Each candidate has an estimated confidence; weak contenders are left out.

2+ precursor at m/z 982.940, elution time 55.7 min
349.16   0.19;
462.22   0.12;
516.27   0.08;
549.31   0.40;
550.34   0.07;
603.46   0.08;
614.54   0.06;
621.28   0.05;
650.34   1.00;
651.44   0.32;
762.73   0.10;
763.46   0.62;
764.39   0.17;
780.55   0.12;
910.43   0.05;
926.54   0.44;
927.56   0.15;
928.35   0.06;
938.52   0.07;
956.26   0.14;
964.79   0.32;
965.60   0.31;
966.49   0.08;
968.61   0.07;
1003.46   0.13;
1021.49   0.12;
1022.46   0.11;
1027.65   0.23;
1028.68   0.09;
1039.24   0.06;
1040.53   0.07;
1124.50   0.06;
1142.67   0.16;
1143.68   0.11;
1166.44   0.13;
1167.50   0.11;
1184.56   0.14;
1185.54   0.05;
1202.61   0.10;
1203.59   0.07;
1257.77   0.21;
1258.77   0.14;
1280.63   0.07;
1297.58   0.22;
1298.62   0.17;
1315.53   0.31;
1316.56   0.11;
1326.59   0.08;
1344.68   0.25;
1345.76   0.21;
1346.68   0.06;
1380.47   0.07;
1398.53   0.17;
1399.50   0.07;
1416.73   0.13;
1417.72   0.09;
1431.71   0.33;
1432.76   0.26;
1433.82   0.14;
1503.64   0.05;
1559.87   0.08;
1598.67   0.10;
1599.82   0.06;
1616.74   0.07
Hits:
1) EFEQSSDDTYITSLSSR, probability 0.99
Calculated monoisotopic mass: 1963.8647 Da
Intensity explained: 78%
Bonds covered: 12 of 16
Species: Butyrivibrio fibrisolvens
Measured neutral mass: 1963.865 Da
Stretches of unproven order: E1-E3, S15-R17
Assignments:
349.16   0.19 (y3);
462.22   0.12 (y4);
516.27   0.08 (b4-H2O);
549.31   0.40 (y5);
550.34   0.07 (y5 13C);
603.46   0.08 (unassigned);
614.54   0.06 (unassigned);
621.28   0.05 (b5);
650.34   1.00 (y6);
651.44   0.32 (y6 13C);
762.73   0.10 (unassigned);
763.46   0.62 (y7);
764.39   0.17 (y7 13C);
780.55   0.12 (y14++);
910.43   0.05 (a8);
926.54   0.44 (y8);
927.56   0.15 (y8 13C);
928.35   0.06 (unassigned);
938.52   0.07 (b8);
956.26   0.14 (unassigned);
964.79   0.32 (unassigned);
965.60   0.31 (unassigned);
966.49   0.08 (unassigned);
968.61   0.07 (unassigned);
1003.46   0.13 (unassigned);
1021.49   0.12 (b9-H2O);
1022.46   0.11 (unassigned);
1027.65   0.23 (y9);
1028.68   0.09 (y9 13C);
1039.24   0.06 (unassigned);
1040.53   0.07 (unassigned);
1124.50   0.06 (y10-H2O);
1142.67   0.16 (y10);
1143.68   0.11 (y10 13C);
1166.44   0.13 (unassigned);
1167.50   0.11 (unassigned);
1184.56   0.14 (b10-H2O);
1185.54   0.05 (unassigned);
1202.61   0.10 (b10);
1203.59   0.07 (b10 13C);
1257.77   0.21 (y11);
1258.77   0.14 (y11 13C);
1280.63   0.07 (unassigned);
1297.58   0.22 (b11-H2O);
1298.62   0.17 (b11-H2O 13C);
1315.53   0.31 (b11);
1316.56   0.11 (b11 13C);
1326.59   0.08 (y12-H2O);
1344.68   0.25 (y12);
1345.76   0.21 (y12 13C);
1346.68   0.06 (unassigned);
1380.47   0.07 (unassigned);
1398.53   0.17 (b12-H2O);
1399.50   0.07 (b12-H2O 13C);
1416.73   0.13 (b12);
1417.72   0.09 (b12 13C);
1431.71   0.33 (y13);
1432.76   0.26 (y13 13C);
1433.82   0.14 (unassigned);
1503.64   0.05 (b13);
1559.87   0.08 (y14);
1598.67   0.10 (b14-H2O);
1599.82   0.06 (unassigned);
1616.74   0.07 (b14)

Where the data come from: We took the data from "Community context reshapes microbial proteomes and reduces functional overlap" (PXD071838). Proteins were proteolysed with trypsin. Tandem mass spectra were obtained by CID. Fragments were measured at unit resolution, so match them within 0.5 m/z.